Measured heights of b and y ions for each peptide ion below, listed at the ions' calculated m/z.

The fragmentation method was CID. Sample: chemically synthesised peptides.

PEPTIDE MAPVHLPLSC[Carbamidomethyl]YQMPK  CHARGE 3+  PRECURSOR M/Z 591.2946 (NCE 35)
203.085|5 "b2", 244.166|2 "y2", 252.136|1 "y4++", 268.636|1 "b5++", 300.138|1 "b3"
325.178|1 "b6++", 333.668|1 "y5++", 375.206|2 "y3", 399.206|1 "b4", 413.683|2 "y6++"
430.247|2 "b8++", 457.199|3 "y7++", 473.763|2 "b9++", 503.265|1 "y4", 513.741|1 "y8++"
536.265|1 "b5", 553.778|2 "b10++", 562.267|6 "y9++", 618.809|2 "y10++", 649.349|2 "b6"
666.328|3 "y5", 687.339|2 "y11++", 699.339|3 "b12++", 736.873|1 "y12++", 764.859|2 "b13++"
785.399|100 "y13++", 813.385|1 "b14++", 820.918|15 "y14++", 826.359|2 "y6", 859.486|1 "b8"
913.391|3 "y7", 946.518|1 "b9", 1026.475|1 "y8", 1106.549|1 "b10", 1123.527|2 "y9"
1236.612|1 "y10"

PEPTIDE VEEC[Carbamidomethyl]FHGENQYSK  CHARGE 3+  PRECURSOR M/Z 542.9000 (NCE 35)
199.108|1 "y3++", 229.118|15 "b2", 234.145|1 "y2", 263.137|1 "y4++", 320.158|1 "y5++"
358.161|1 "b3", 397.208|1 "y3", 401.663|2 "b6++", 413.190|1 "y7++", 430.174|1 "b7++"
481.720|2 "y8++", 494.695|1 "b8++", 518.192|1 "b4", 525.267|4 "y4", 555.254|2 "y9++"
615.746|1 "b10++", 635.269|9 "y10++", 639.310|1 "y5", 665.260|1 "b5", 697.278|1 "b11++"
699.791|100 "y11++", 740.794|1 "b12++", 764.312|65 "y12++", 768.352|1 "y6", 802.319|1 "b6"
825.374|4 "y7", 859.340|1 "b7", 962.433|1 "y8", 988.383|1 "b8", 1102.426|1 "b9"
1109.501|1 "y9", 1230.484|1 "b10", 1269.532|1 "y10"

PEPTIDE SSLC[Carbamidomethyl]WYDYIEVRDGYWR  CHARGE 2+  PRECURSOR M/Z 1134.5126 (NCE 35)
361.198|1 "y2", 448.186|3 "b4", 524.262|2 "y3", 540.765|1 "y8++", 581.283|100 "y4"
597.307|2 "y9++", 634.265|3 "b5", 678.838|92 "y10++", 696.310|14 "y5", 736.352|5 "y11++"
786.861|1 "b12++", 797.329|3 "b6", 817.884|3 "y12++", 844.375|1 "b13++", 852.411|4 "y6"
872.885|1 "b14++", 910.923|5 "y13++", 912.356|13 "b7", 951.480|30 "y7", 954.417|2 "b15++"
990.939|8 "y14++", 1047.457|6 "b16++", 1047.481|6 "y15++", 1075.419|5 "b8", 1080.522|10 "y8"
1188.503|3 "b9", 1193.606|2 "y9", 1317.546|3 "b10", 1356.670|53 "y10", 1416.614|1 "b11"
1471.696|2 "y11", 1572.715|10 "b12", 1634.760|2 "y12", 1687.742|93 "b13", 1744.764|2 "b14"
1820.839|1 "y13", 1907.827|3 "b15", 1980.870|1 "y14"

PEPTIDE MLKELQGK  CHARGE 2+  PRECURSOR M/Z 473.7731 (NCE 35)
147.113|3 "y1", 204.134|8 "y2", 223.142|1 "y4++", 245.132|15 "b2", 308.180|1 "b5++"
332.193|5 "y3", 351.711|43 "y6++", 372.210|2 "b6++", 373.227|7 "b3", 400.720|3 "b7++"
408.253|27 "y7++", 445.277|39 "y4", 502.269|11 "b4", 574.320|55 "y5", 615.353|7 "b5"
702.414|100 "y6", 743.412|11 "b6", 800.433|5 "b7", 815.499|15 "y7"

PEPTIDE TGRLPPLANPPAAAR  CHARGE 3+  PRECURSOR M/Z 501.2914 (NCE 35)
158.092|1 "b3++", 159.076|1 "b2", 159.100|1 "y3++", 175.119|1 "y1", 243.145|6 "y5++"
246.156|1 "y2", 263.161|2 "b5++", 291.672|78 "y6++", 311.687|4 "b6++", 315.178|1 "b3"
317.193|2 "y3", 348.693|29 "y7++", 368.229|9 "b7++", 384.212|8 "y8++", 388.230|3 "y4"
403.748|41 "b8++", 428.262|3 "b4", 460.769|100 "b9++", 485.283|46 "y5", 509.296|15 "b10++"
525.314|1 "b5", 537.806|2 "y11++", 557.822|2 "b11++", 582.336|77 "y6", 593.341|2 "b12++"
594.348|2 "y12++", 622.367|2 "b6", 664.378|1 "b14++", 672.399|1 "y13++", 696.379|18 "y7"
700.910|2 "y14++", 735.451|12 "b7", 767.416|3 "y8", 806.488|21 "b8", 880.500|1 "y9"
920.531|22 "b9", 977.553|1 "y10", 1114.637|1 "b11"

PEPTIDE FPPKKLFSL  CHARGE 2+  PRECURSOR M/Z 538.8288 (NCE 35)
219.134|3 "y2", 245.128|19 "b2", 304.194|1 "y5++", 342.181|2 "b3", 356.231|1 "b6++"
366.202|2 "y3", 368.242|1 "y6++", 416.768|32 "y7++", 429.765|2 "b7++", 465.295|91 "y8++"
470.276|1 "b4", 473.281|14 "b8++", 479.286|1 "y4", 598.371|1 "b5", 607.381|5 "y5"
711.455|4 "b6", 735.476|5 "y6", 832.529|100 "y7", 858.524|5 "b7", 929.582|2 "y8"
945.556|2 "b8"

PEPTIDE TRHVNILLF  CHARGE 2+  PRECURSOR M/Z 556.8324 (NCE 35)
166.086|6 "y1", 258.156|2 "b2", 279.170|12 "y2", 361.209|8 "b6++", 392.254|26 "y3"
395.215|1 "b3", 417.751|39 "b7++", 428.258|2 "y7++", 474.293|100 "b8++", 494.283|3 "b4"
505.338|4 "y4", 506.309|3 "y8++", 608.326|2 "b5", 619.381|2 "y5", 718.450|1 "y6"
721.410|9 "b6", 834.494|20 "b7", 855.509|1 "y7", 947.578|10 "b8"

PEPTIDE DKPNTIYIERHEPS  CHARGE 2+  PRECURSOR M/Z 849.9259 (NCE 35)
332.145|1 "y3", 341.182|1 "b3", 434.220|1 "y7++", 455.225|1 "b4", 469.204|2 "y4"
473.256|1 "b8++", 556.273|1 "b5", 572.293|2 "y9++", 622.817|2 "y10++", 625.305|15 "y5"
669.357|6 "b6", 684.357|7 "b11++", 728.365|97 "y12++", 748.878|100 "b12++", 754.348|9 "y6"
792.412|97 "y13++", 797.405|7 "b13++", 832.420|24 "b7", 867.432|10 "y7", 945.504|3 "b8"
1030.495|40 "y8", 1074.547|7 "b9", 1143.579|9 "y9", 1230.648|5 "b10", 1244.627|5 "y10"
1358.670|2 "y11", 1367.707|4 "b11", 1455.723|8 "y12", 1496.749|7 "b12"

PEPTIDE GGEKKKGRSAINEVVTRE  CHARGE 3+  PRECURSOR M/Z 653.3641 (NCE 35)
203.108|1 "y3++", 244.093|1 "b3", 302.177|1 "y5++", 304.162|1 "y2", 343.203|1 "b7++"
372.188|3 "b4", 405.209|4 "y3", 421.254|3 "b8++", 423.719|1 "y7++", 464.770|1 "b9++"
500.283|13 "b5", 500.288|13 "b10++", 504.278|14 "y4", 556.830|20 "b11++", 559.296|1 "y10++"
603.346|17 "y5", 613.852|7 "b12++", 628.378|6 "b6", 637.347|2 "y11++", 665.857|39 "y12++"
678.373|16 "b13++", 685.399|1 "b7", 727.907|19 "b14++", 729.905|99 "y13++", 732.389|10 "y6"
777.442|14 "b15++", 793.952|100 "y14++", 827.965|3 "b16++", 841.500|1 "b8", 846.432|16 "y7"
858.000|7 "y15++", 906.016|2 "b17++", 922.521|1 "y16++", 928.532|1 "b9", 951.032|1 "y17++"
959.516|4 "y8", 999.569|1 "b10", 1030.553|3 "y9", 1112.653|1 "b11", 1117.585|3 "y10"
1226.696|1 "b12", 1273.686|1 "y11", 1330.707|1 "y12", 1355.739|1 "b13"

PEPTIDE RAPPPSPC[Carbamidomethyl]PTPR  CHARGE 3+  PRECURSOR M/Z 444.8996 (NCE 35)
163.103|1 "b3++", 175.119|1 "y1", 187.113|1 "y3++", 211.629|3 "b4++", 228.146|8 "b2"
235.640|5 "y4++", 260.156|3 "b5++", 272.172|2 "y2", 303.672|13 "b6++", 325.198|2 "b3"
352.198|2 "b7++", 364.181|100 "y6++", 373.219|1 "y3", 407.697|1 "y7++", 422.251|3 "b4"
432.213|32 "b8++", 456.224|1 "y8++", 470.272|41 "y4", 480.740|2 "b9++", 504.750|1 "y9++"
519.304|1 "b5", 531.263|1 "b10++", 553.277|68 "y10++", 579.790|2 "b11++", 606.336|48 "b6"
630.303|16 "y5", 703.389|1 "b7", 727.356|9 "y6", 814.388|1 "y7", 863.419|1 "b8"
911.440|1 "y8", 960.472|1 "b9"

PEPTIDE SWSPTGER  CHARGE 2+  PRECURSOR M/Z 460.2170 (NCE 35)
175.119|1 "y1", 231.619|1 "y4++", 274.119|63 "b2", 280.145|1 "y5++", 304.162|1 "y2"
323.661|4 "y6++", 361.151|19 "b3", 361.183|19 "y3", 416.701|1 "y7++", 462.231|1 "y4"
559.251|36 "b5", 559.283|36 "y5", 616.273|1 "b6", 646.315|100 "y6", 745.315|1 "b7"
832.395|1 "y7"

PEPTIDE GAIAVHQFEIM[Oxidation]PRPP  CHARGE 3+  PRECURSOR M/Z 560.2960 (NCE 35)
185.116|2 "y3++", 213.123|5 "y2", 233.642|4 "y4++", 242.150|5 "b3", 275.161|2 "b6++"
307.160|13 "y5++", 313.187|4 "b4", 339.190|1 "b7++", 363.702|23 "y6++", 369.224|3 "y3"
412.255|4 "b5", 428.223|5 "y7++", 466.277|100 "y4", 477.246|31 "b9++", 501.758|13 "y8++"
533.788|52 "b10++", 549.314|15 "b6", 565.787|1 "y9++", 607.305|71 "b11++", 613.313|28 "y5"
634.316|15 "y10++", 655.832|4 "b12++", 677.373|5 "b7", 683.850|10 "y11++", 719.369|32 "y12++"
726.397|14 "y6", 733.882|11 "b13++", 775.911|12 "y13++", 811.430|4 "y14++", 824.441|6 "b8"
855.439|3 "y7", 953.484|23 "b9", 1002.508|1 "y8", 1066.568|7 "b10", 1213.603|2 "b11"

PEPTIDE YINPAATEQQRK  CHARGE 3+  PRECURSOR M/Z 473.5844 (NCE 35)
147.113|1 "y1", 277.155|15 "b2", 280.169|1 "y4++", 303.214|1 "y2", 344.690|1 "y5++"
391.198|7 "b3", 395.214|1 "y6++", 431.272|1 "y3", 466.251|1 "y8++", 488.250|1 "b4"
514.778|18 "y9++", 559.287|1 "b5", 559.331|1 "y4", 571.799|100 "y10++", 628.341|11 "y11++"
630.325|1 "b6", 636.820|1 "b11++", 688.374|1 "y5", 731.372|1 "b7", 789.421|1 "y6"
860.415|1 "b8", 860.458|1 "y7", 1142.591|1 "y10"